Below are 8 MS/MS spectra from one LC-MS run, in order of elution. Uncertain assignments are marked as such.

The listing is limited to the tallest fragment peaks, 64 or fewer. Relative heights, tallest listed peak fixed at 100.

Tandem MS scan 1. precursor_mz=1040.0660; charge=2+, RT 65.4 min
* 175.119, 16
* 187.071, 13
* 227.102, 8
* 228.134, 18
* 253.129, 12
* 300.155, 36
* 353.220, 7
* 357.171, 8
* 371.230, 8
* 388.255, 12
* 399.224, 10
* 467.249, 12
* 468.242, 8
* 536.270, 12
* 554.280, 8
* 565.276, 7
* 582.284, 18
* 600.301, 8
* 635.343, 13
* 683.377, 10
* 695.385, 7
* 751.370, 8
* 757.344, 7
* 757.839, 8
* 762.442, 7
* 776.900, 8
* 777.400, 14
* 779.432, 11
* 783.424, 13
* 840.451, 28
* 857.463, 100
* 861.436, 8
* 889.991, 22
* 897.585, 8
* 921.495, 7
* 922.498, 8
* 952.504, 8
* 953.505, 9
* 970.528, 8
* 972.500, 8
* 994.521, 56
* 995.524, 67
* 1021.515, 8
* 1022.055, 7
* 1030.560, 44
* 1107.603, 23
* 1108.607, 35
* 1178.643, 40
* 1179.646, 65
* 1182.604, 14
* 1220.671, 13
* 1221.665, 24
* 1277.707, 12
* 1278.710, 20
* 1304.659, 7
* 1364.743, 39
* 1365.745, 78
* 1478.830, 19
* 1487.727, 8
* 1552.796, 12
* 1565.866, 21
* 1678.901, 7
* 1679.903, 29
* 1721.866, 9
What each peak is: {"175.119": "y1 +R", "857.463": "y7", "994.521": "y8 +H", "1107.603": "y9 +L", "1178.643": "y10 +A", "1277.707": "y11 +V", "1364.743": "y12 +S", "1678.901": "y15 +NSI", "187.071": "b2 +EG", "300.155": "b3 +I", "399.224": "b4 +V", "600.301": "b6 +NS", "970.528": "b10", "1220.671": "b12 +LH", "582.284": "b6-H2O", "952.504": "b10-H2O", "371.230": "a4", "953.505": "b10-H2O 13C", "995.524": "y8 13C", "1108.607": "y9 13C", "1179.646": "y10 13C", "1221.665": "b12 13C", "1278.710": "y11 13C", "1365.745": "y12 13C", "1679.903": "y15 13C"}
Potential peptides:
1. EGIVNSISVALHPTANWLR picked at isotope +2 | 0.99
Modified residues: none | Intensity explained: 62%

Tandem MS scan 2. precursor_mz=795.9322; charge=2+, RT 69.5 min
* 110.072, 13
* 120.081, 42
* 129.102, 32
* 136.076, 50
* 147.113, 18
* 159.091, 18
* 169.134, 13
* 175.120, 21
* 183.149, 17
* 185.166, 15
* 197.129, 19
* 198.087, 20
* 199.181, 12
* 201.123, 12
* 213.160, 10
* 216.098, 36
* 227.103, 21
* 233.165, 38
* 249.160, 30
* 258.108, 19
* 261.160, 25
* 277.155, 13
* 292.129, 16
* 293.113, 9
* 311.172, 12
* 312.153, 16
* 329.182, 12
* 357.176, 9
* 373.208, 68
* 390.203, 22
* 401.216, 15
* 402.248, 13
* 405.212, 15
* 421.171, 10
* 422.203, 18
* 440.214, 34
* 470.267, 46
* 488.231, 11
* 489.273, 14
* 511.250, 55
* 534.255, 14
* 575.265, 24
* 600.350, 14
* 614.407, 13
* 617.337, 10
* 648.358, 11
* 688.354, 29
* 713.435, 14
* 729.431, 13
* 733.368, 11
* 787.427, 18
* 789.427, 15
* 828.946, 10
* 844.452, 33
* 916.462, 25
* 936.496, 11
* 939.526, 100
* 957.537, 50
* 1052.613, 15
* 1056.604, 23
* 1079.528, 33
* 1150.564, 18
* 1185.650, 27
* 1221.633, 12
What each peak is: {"175.120": "y1 +R", "402.248": "y4 +AGV", "614.407": "y6 +VI", "729.431": "y7 +D", "844.452": "y8 +D", "957.537": "y9 +I", "1056.604": "y10 +V", "1185.650": "y11 +E", "277.155": "b2 +IY", "405.212": "b3 +Q", "534.255": "b4 +E", "939.526": "y9-H2O", "470.267": "y9-H2O^2+", "648.358": "y12-H2O^2+", "249.160": "a2", "357.176": "QEV internal", "421.171": "YQE internal", "136.076": "imm. Y"}
Potential peptides:
1. IYQEVIDDVIAGVR picked at isotope +1 | 0.99
Modified residues: none | Intensity explained: 34%

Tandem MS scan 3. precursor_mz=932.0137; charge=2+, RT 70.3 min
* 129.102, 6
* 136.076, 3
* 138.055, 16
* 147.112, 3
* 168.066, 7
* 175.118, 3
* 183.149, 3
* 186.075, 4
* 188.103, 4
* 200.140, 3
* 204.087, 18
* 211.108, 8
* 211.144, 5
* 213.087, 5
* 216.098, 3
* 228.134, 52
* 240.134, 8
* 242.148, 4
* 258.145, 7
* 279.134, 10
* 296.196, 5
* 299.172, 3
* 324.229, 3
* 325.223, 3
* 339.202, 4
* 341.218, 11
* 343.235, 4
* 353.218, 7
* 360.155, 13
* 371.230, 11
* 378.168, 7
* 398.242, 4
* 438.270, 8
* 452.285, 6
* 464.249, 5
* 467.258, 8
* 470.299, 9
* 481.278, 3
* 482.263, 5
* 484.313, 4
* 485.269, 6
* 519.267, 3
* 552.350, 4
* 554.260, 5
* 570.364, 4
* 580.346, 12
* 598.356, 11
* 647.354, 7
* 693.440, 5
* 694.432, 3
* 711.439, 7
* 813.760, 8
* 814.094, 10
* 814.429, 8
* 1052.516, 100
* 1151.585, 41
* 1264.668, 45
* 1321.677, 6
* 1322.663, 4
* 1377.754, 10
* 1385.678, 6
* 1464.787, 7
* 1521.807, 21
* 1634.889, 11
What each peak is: {"175.118": "y1 +R", "519.267": "y4 +GTW", "1052.516": "y9", "1151.585": "y10 +V", "1264.668": "y11 +I", "1377.754": "y12 +I", "1464.787": "y13 +S", "1521.807": "y14 +G", "1634.889": "y15 +I", "228.134": "b2 +VQ", "341.218": "b3 +I", "398.242": "b4 +G", "485.269": "b5 +S", "598.356": "b6 +I", "711.439": "b7 +I", "211.108": "b2-NH3", "467.258": "b5-H2O", "580.346": "b6-H2O", "200.140": "a2", "570.364": "a6", "240.134": "IGS-H2O internal", "242.148": "QI internal", "258.145": "IGS internal", "299.172": "QIG internal", "371.230": "IGSI internal", "136.076": "imm. Y"}
Potential peptides:
1. VQIGSIIVPTTYAGTWR picked at isotope +1 | 0.99
Modified residues: none | Intensity explained: 63%

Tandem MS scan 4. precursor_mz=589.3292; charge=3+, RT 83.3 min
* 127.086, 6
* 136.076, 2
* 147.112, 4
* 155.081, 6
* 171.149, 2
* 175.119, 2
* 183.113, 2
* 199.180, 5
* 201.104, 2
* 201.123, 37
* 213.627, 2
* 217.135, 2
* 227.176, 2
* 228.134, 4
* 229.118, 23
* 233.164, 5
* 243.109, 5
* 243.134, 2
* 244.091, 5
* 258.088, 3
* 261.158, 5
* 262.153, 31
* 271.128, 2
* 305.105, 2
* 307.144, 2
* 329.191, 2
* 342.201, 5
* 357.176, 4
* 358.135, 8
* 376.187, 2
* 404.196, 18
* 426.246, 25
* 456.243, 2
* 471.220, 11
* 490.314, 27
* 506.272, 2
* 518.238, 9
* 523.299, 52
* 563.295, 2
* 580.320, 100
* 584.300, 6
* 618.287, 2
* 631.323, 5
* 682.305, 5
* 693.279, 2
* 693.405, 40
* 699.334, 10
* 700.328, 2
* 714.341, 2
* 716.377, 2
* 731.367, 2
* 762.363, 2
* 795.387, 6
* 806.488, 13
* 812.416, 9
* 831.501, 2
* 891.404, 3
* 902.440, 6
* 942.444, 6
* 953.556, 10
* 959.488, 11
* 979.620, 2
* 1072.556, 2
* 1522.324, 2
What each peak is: {"175.119": "y1 +R", "329.191": "y3 +GP", "426.246": "y4 +P", "213.627": "y4^2+", "523.299": "y5 +P", "262.153": "y5^2+", "580.320": "y6 +G", "693.405": "y7 +L", "806.488": "y8 +L", "953.556": "y9 +F", "229.118": "b2 +DL", "342.201": "b3 +L", "456.243": "b4 +N", "584.300": "b5 +Q", "699.334": "b6 +D", "812.416": "b7 +I", "959.488": "b8 +F", "506.272": "y5-NH3", "563.295": "y6-NH3", "682.305": "b6-NH3", "795.387": "b7-NH3", "201.123": "a2", "127.086": "GP-CO internal", "155.081": "GP internal", "199.180": "LL-CO internal", "227.176": "LL internal", "228.134": "LN internal", "233.164": "IF-CO internal", "243.109": "NQ internal", "244.091": "QD internal", "261.158": "IF internal", "357.176": "QDI internal", "358.135": "NQD internal", "376.187": "DIF internal", "471.220": "LNQD internal"}
Potential peptides:
1. DLLNQDIFLLGPPGPR picked at isotope +1 | 0.99
Modified residues: none | Intensity explained: 79%

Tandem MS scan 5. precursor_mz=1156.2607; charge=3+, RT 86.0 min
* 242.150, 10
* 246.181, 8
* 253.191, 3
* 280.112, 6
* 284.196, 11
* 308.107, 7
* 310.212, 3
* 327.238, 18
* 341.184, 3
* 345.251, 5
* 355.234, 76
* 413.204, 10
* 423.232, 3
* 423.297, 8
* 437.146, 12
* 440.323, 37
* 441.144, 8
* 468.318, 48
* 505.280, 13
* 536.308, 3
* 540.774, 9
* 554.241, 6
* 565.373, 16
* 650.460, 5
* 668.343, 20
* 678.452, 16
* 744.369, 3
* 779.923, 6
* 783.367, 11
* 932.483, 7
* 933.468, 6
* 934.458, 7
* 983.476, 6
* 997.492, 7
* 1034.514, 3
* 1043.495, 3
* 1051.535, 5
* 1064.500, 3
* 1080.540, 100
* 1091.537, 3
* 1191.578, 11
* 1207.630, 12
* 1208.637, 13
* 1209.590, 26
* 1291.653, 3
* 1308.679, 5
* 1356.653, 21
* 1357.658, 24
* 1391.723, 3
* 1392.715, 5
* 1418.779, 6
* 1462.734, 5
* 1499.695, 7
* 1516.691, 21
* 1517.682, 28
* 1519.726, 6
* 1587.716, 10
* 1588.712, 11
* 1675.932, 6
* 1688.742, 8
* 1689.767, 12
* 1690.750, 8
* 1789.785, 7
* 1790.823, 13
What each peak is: {"246.181": "y2 +VK", "345.251": "y3 +V", "505.280": "y4 +C[Carbamidomethyl]", "668.343": "y5 +Y", "783.367": "y6 +D", "983.476": "y8 +SL", "1080.540": "y9 +P", "540.774": "y9^2+", "1209.590": "y10 +E", "1356.653": "y11 +F", "1516.691": "y12 +C[Carbamidomethyl]", "1587.716": "y13 +A", "1688.742": "y14 +T", "355.234": "b4", "468.318": "b5 +I", "565.373": "b6 +P", "678.452": "b7 +L", "327.238": "y3-H2O", "1191.578": "y10-H2O", "1064.500": "y19-H2O^2+", "440.323": "a5", "650.460": "a7", "242.150": "ALG internal", "280.112": "C[Carbamidomethyl]F-CO internal", "284.196": "LGI internal", "308.107": "C[Carbamidomethyl]F internal", "413.204": "PSLD internal", "437.146": "C[Carbamidomethyl]FE internal", "536.308": "PLPDI internal", "1357.658": "y11 13C", "1517.682": "y12 13C", "1588.712": "y13 13C"}
Potential peptides:
1. LALGIPLPDINNSVTGVTTAC[Carbamidomethyl]FEPSLDYC[Carbamidomethyl]VVK picked at isotope +3 | 0.55
2. LALGIPLPDIN[Deamidated]NSVTGVTTAC[Carbamidomethyl]FEPSLDYC[Carbamidomethyl]VVK picked at isotope +2 | 0.20
3. LALGIPLPDINN[Deamidated]SVTGVTTAC[Carbamidomethyl]FEPSLDYC[Carbamidomethyl]VVK picked at isotope +2 | 0.20

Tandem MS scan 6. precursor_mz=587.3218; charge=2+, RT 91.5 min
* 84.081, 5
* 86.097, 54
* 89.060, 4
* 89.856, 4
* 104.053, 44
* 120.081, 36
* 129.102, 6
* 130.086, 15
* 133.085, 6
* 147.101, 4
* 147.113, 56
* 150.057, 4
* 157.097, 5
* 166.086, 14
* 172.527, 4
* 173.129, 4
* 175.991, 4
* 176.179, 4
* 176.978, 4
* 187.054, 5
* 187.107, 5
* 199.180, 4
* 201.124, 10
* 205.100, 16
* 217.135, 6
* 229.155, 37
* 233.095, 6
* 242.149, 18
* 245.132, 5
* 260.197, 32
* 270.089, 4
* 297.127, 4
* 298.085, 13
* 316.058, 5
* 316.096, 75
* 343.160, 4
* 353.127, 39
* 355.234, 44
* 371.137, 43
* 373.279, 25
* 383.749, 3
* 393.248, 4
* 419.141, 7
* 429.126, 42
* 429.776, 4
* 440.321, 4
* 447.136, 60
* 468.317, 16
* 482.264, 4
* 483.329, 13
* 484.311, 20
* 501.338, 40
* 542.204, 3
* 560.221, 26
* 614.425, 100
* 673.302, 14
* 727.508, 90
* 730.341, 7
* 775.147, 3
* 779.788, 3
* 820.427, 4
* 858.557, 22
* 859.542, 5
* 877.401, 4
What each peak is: {"147.113": "y1 +K", "260.197": "y2 +L", "373.279": "y3 +L", "501.338": "y4 +Q", "614.425": "y5 +I", "727.508": "y6 +L", "858.557": "y7 +M", "429.776": "y7^2+", "316.096": "b3 +C[Pyro-carbamidomethyl]AT", "447.136": "b4 +M", "560.221": "b5 +L", "673.302": "b6 +I", "129.102": "y1-H2O", "130.086": "y1-NH3", "483.329": "y4-H2O", "484.311": "y4-NH3", "298.085": "b3-H2O", "429.126": "b4-H2O", "542.204": "b5-H2O", "187.054": "a2", "419.141": "a4", "205.100": "TM-CO internal", "217.135": "ML-CO internal", "233.095": "TM internal", "242.149": "IQ internal", "245.132": "ML internal", "355.234": "LIQ internal", "468.317": "LIQL internal", "84.081": "imm. K-NH3", "86.097": "imm. L/I", "104.053": "imm. M"}
Potential peptides:
1. C[Pyro-carbamidomethyl]ATMLIQLLK | 0.70

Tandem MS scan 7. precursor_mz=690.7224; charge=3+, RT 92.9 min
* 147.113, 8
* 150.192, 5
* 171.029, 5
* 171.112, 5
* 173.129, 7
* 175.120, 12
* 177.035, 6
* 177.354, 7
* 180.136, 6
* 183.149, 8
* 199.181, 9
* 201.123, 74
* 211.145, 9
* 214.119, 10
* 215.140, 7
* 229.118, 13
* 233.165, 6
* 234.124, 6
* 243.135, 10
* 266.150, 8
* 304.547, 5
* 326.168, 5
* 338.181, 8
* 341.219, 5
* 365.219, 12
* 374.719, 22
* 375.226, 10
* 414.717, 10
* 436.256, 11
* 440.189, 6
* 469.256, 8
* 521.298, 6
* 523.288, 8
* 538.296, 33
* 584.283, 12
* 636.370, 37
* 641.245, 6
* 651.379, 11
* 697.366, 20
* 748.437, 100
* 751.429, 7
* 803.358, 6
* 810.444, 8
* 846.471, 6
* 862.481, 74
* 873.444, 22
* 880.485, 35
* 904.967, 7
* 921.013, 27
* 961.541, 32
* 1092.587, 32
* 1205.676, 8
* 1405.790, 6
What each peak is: {"175.120": "y1 +R", "338.181": "y2 +Y", "538.296": "y4 +TV", "651.379": "y5 +L", "748.437": "y6 +P", "374.719": "y6^2+", "862.481": "y7 +N", "961.541": "y8 +V", "1092.587": "y9 +M", "1205.676": "y10 +L", "1405.790": "y12 +SI", "921.013": "y17^2+", "229.118": "b2 +DL", "326.168": "b3 +P", "846.471": "b9-H2O", "201.123": "a2", "171.112": "AV internal", "183.149": "LP-CO internal", "211.145": "LP internal", "214.119": "VN internal", "215.140": "LT internal", "266.150": "PPA internal", "365.219": "PPAV internal", "436.256": "PPAVA internal", "523.288": "PPAVAS internal"}
Potential peptides:
1. DLPPAVASILMVNPLTVYR picked at isotope +1 | 0.99
Modified residues: none | Intensity explained: 66%

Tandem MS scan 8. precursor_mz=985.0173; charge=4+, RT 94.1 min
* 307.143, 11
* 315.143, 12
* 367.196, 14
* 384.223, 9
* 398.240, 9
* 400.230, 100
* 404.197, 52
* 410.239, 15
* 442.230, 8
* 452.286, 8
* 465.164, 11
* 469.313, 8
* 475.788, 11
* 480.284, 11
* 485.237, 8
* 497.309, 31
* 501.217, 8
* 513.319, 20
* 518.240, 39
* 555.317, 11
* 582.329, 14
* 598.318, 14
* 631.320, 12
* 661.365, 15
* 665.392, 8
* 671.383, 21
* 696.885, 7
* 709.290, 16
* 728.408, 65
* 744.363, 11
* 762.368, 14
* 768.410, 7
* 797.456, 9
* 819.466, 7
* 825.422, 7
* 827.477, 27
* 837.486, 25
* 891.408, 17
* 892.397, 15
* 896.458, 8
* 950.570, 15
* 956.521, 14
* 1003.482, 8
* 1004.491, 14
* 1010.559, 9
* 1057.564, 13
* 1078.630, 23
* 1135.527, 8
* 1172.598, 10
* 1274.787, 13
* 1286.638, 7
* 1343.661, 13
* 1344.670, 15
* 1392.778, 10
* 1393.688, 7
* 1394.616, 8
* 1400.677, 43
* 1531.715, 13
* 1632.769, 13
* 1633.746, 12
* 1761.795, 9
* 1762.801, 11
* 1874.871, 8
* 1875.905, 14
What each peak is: {"400.230": "y3 +PQR", "513.319": "y4 +L", "671.383": "y6 +GT", "728.408": "y7 +G", "827.477": "y8 +V", "956.521": "y9 +E", "1057.564": "y10 +T", "1172.598": "y11 +D", "1286.638": "y12 +N", "1343.661": "y13 +G", "1400.677": "y14 +G", "1531.715": "y15 +M", "1632.769": "y16 +T", "1761.795": "y17 +E", "1874.871": "y18 +L", "384.223": "b4", "497.309": "b5 +L", "665.392": "b7 +PA", "837.486": "b9 +TA", "950.570": "b10 +I", "1078.630": "b11 +Q", "1392.778": "b14 +WGA", "367.196": "b4-NH3", "480.284": "b5-NH3", "819.466": "b9-H2O", "469.313": "a5", "315.143": "QW internal", "582.329": "PATAIQ internal", "1344.670": "y13 13C", "1762.801": "y17 13C"}
Potential peptides:
1. QVVGLPATAIQWGAIGDVGLILETMGGNDTEVGGTLPQR picked at isotope +3 | 0.99
Modified residues: none | Intensity explained: 57%

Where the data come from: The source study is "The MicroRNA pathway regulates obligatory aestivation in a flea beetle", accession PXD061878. The analysed material came from Psylliodes chrysocephalus. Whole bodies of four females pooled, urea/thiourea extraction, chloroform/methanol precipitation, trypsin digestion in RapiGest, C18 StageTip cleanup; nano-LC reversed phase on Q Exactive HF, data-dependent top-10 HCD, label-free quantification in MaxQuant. Sample details: material: whole body, adult females (pool of 4). The digestion used trypsin. Dissociation method: HCD.